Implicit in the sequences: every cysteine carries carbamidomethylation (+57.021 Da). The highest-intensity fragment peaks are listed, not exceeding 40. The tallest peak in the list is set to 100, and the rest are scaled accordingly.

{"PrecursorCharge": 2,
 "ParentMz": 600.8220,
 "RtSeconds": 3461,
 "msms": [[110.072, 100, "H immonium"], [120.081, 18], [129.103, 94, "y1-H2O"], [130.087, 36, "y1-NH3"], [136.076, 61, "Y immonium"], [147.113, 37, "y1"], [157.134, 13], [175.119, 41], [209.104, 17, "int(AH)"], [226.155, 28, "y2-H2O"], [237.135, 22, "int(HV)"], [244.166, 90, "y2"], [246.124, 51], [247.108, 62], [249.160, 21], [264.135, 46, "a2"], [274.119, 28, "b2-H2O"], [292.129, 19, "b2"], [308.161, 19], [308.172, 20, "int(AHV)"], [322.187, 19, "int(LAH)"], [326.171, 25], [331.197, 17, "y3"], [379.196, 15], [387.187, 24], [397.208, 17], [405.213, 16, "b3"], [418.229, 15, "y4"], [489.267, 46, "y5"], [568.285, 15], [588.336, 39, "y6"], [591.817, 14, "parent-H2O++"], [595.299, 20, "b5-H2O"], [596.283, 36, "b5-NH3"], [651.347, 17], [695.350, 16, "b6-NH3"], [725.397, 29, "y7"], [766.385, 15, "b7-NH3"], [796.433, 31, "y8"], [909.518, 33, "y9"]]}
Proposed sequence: QYLAHVASSPK [99%]
Chemical formula: C54H85N15O16
Calculated monoisotopic mass: 1199.6299 Da
Intensity explained: 74%
From protein: Myosin-14 (Myh14, Q6URW6)
Specificity: one end was not made by the enzyme

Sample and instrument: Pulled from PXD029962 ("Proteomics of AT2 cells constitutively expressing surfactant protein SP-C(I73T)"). Sample: Mus musculus. Sample details: strain: C57BL/6J; material: isolated lung alveolar type 2 cells; genotype: wild type (WT/CreERT). Cleavage enzyme: trypsin. Acquired on Q Exactive HF with HCD.